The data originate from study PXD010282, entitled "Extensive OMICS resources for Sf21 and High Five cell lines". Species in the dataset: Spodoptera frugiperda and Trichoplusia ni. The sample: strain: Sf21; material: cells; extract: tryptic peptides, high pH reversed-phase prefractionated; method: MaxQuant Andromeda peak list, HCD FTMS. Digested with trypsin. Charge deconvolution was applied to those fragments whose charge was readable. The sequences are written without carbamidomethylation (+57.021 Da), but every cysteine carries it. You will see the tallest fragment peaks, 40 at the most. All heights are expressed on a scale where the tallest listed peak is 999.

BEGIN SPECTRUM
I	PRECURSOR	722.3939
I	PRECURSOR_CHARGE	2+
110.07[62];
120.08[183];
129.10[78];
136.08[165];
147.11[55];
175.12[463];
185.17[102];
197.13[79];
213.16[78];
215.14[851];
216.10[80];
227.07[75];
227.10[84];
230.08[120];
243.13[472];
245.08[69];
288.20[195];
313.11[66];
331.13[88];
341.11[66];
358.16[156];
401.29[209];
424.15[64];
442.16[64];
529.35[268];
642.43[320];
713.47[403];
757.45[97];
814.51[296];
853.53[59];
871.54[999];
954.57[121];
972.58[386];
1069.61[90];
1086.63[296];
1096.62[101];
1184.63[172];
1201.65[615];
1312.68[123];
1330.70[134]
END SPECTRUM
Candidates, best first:
- IES[Formyl]NTGTALQLLR [highly likely, 90%]
Theoretical neutral mass: 1442.7729 Da; Error: +0.2 ppm; Intensity explained: 85%; Cleavages seen: 12 of 12; Species: Spodoptera frugiperda; Measured neutral mass: 1442.773 Da
Annotation:
y8: 871.54
a2: 215.14
y11: 1201.65
b2: 243.13
y1: 175.12
y6: 713.47
y9: 972.58
y5: 642.43
y7: 814.51
y10: 1086.63
y4: 529.35
y3: 401.29
y2: 288.20
y11-NH3: 1184.63
b3: 358.16
y12: 1330.70
y12-H2O: 1312.68
y9-H2O: 954.57
internal S[Formyl]N: 230.08
y10-NH3: 1069.61
internal S[Formyl]NT: 331.13
internal NT: 216.10
internal ES[Formyl]-H2O: 227.07
internal ES[Formyl]: 245.08
internal S[Formyl]NT-H2O: 313.11
y8-H2O: 853.53